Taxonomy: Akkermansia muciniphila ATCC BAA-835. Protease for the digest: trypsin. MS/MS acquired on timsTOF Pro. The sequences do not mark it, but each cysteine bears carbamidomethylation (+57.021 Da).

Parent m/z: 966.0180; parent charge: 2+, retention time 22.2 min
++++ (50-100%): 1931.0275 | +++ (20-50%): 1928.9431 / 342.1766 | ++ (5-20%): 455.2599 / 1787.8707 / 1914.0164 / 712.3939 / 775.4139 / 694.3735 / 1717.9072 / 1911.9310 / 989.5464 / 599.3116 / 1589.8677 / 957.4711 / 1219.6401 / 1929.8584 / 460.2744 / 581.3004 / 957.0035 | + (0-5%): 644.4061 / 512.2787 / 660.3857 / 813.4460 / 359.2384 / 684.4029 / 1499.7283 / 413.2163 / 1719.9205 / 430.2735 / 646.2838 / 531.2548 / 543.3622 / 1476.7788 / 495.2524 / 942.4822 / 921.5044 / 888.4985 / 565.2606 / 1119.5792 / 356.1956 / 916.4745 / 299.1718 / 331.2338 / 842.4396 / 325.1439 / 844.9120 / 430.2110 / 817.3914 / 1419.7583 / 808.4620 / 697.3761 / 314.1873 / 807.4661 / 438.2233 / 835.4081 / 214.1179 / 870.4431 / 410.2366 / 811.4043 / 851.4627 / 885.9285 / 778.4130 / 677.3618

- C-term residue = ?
  K, that is, lysine.

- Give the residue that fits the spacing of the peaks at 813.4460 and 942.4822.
  gap=129.0362; residue=glutamate (E); residue mass=129.0426

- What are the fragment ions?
  214.1179 is b2 | 314.1873 is a3 | 331.2338 is y3 | 342.1766 is b3 | 455.2599 is b4 | 460.2744 is y4 | 495.2524 is b5-NH3 | 512.2787 is b5 | 581.3004 is b6-H2O | 599.3116 is b6 | 660.3857 is y6 | 684.4029 is a7 | 712.3939 is b7 | 775.4139 is y7 | 813.4460 is b8 | 888.4985 is y8 | 916.4745 is y17^2 | 942.4822 is b9 | 957.0035 is precursor-H2O^2 | 989.5464 is y9 | 1219.6401 is y11 | 1419.7583 is y13 | 1476.7788 is y14 | 1589.8677 is y15 | 1717.9072 is y16 | 1931.0275 is precursor

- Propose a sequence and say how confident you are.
  VNQIGSLTETLDTVELAK (99%)
Likely interfering peptide: AAVGMTDNTFNYTLAALR (2+, m/z 964.98): 299.1718 is b4 | 359.2384 is y3 | 430.2110 is b5 | 430.2735 is y4 | 531.2548 is b6 | 543.3622 is y5 | 644.4061 is y6 | 646.2838 is b7 | 807.4661 is y7 | 921.5044 is y8